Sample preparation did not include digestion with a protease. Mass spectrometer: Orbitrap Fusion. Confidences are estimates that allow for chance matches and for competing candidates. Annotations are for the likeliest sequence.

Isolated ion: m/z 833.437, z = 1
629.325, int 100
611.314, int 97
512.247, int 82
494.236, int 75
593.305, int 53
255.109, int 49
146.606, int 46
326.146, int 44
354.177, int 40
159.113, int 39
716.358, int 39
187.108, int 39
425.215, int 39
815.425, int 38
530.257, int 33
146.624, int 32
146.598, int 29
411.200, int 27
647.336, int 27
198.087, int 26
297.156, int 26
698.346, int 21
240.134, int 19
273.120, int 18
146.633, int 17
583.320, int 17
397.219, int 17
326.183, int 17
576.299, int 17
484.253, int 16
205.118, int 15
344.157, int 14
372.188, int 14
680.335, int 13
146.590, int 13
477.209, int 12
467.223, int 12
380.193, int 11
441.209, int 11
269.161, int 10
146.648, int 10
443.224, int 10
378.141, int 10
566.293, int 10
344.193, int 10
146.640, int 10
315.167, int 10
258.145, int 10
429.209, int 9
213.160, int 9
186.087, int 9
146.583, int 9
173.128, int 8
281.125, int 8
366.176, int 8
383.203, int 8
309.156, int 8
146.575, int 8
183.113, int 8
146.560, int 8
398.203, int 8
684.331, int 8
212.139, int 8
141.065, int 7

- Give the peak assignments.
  {"205.118": "y2 +SV", "576.299": "y7", "647.336": "y8 +A", "187.108": "b2 +SV", "258.145": "b3 +A", "315.167": "b4 +G", "372.188": "b5 +G", "429.209": "b6 +G", "530.257": "b7 +T", "629.325": "b8 +V", "716.358": "b9 +S", "354.177": "b5-18", "411.200": "b6-18", "512.247": "b7-18", "611.314": "b8-18", "698.346": "b9-18", "159.113": "a2", "344.193": "a5", "815.425": "precursor-18", "186.087": "internal AGG", "273.120": "internal GGGT"}

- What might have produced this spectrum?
  SVAGGGTVSV
Estimated probability: 99%

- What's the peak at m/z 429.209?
  What appears at m/z 429.209 is b6, namely the first 6 residues (SVAGGG), charge 1+.

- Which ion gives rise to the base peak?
  For m/z 629.325, the assignment is b8: the first 8 residues (SVAGGGTV), charge 1+.

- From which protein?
  E3 ubiquitin-protein ligase RNF146 (RNF146, Q9NTX7), residues 334 to 343.